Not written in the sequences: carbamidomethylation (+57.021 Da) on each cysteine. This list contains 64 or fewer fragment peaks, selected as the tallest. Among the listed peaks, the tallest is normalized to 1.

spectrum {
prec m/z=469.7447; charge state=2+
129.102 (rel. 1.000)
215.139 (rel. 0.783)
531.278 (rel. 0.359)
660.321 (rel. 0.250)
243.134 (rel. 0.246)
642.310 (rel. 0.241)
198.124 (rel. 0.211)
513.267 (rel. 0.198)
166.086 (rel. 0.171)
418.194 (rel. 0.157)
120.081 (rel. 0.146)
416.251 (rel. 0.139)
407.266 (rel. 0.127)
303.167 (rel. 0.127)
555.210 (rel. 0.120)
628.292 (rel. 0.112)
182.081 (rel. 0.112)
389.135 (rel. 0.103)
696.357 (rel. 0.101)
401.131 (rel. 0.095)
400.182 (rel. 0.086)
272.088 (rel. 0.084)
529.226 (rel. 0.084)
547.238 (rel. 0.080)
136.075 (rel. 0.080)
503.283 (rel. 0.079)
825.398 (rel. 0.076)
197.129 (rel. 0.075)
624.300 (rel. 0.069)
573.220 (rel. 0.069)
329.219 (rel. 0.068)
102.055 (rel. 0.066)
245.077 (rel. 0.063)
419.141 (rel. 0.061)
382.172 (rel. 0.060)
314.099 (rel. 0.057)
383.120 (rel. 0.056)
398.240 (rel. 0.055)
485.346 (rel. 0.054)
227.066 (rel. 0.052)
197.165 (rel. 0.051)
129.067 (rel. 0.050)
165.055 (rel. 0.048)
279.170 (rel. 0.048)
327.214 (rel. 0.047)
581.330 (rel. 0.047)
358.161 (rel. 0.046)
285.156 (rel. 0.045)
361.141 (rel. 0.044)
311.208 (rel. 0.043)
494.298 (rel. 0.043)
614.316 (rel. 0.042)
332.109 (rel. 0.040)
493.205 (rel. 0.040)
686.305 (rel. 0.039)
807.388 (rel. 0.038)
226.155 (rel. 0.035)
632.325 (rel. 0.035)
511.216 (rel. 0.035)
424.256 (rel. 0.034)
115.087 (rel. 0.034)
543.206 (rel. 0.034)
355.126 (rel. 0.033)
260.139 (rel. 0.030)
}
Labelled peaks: 102.055 (imm E); 120.081 (imm F); 166.086 (y1); 215.139 (a2); 243.134 (b2); 279.170 (y2); 285.156 (internal-SSK-H2O); 303.167 (internal-SSK); 311.208 (internal-SKI-H2O); 314.099 (internal-EDS-H2O); 329.219 (internal-SKI); 332.109 (internal-EDS); 358.161 (b3); 407.266 (y3); 416.251 (internal-SSKI); 418.194 (internal-DSSK); 419.141 (internal-EDSS); 494.298 (y4); 581.330 (y5); 632.325 (a6); 642.310 (b6-H2O); 660.321 (b6); 696.357 (y6); 807.388 (y7-H2O); 825.398 (y7)
Leading candidate: IEDSSKIF (99%)
PTMs: none; Formula: C42H67N9O15; Theoretical neutral mass: 937.4757 Da; Precursor mass error: -0.9 ppm; Matched intensity: 45%; Bond coverage: 7 of 7; Measured neutral mass: 937.475 Da; Order not shown by the fragments: none

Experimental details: The sample comes from Caenorhabditis elegans. Experimental condition: strain: syp-4::ha(ie29); gfp::cosa-1(meIs8); genotype: HA-tagged SYP-4, GFP-tagged COSA-1; material: meiotic nuclei from germline; time: young adult (48 hours after L1); medium: peptone-enriched nematode growth medium with E. coli OP50; treatment: bait: anti-HA antibody (SYP-4::HA); extract: anti-HA immunoprecipitation, in-gel digestion. Protease: chymotrypsin.